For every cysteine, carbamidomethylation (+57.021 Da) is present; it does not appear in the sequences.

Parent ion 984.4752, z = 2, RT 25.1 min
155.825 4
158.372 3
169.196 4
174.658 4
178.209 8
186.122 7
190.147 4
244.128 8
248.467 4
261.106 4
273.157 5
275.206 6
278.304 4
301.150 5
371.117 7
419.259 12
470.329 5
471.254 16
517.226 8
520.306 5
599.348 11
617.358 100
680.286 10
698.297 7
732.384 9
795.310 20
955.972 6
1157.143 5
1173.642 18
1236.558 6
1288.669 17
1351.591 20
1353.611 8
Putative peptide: KDGSEYN[Deamidated]GGTILDPTSGKK
Match confidence: 0.99
Matched intensity: 79%; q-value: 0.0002; Species: Flavobacterium johnsoniae; Residues the ladder does not order: K1-D2, S4-E5, G8-L12, S16-G17
Fragment matches:
  186.122 internal GK
  244.128 b2+
  273.157 a3+
  275.206 y2+
  301.150 b3+
  419.259 y4+
  471.254 internal PTSGK
  517.226 b5+
  520.306 y5+
  599.348 y6-H2O+
  617.358 y6+
  680.286 b6+
  732.384 y7+
  795.310 b7+
  1173.642 y12+
  1236.558 b12+
  1288.669 y13+
  1351.591 b13+

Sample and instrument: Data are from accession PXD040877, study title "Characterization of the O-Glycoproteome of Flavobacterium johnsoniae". Material from Flavobacterium johnsoniae UW101 was analysed. Cells fractionated into membrane, soluble and culture fluid; SDS-PAGE, 12 gel bands excised, in-gel trypsin digestion; label-free LC-MS/MS on Orbitrap Fusion Lumos. Conditions of this sample: strain: UW101; material: soluble fraction; extract: SDS-PAGE gel bands, trypsin digest. Proteolysis: trypsin. Run on Orbitrap Fusion Lumos.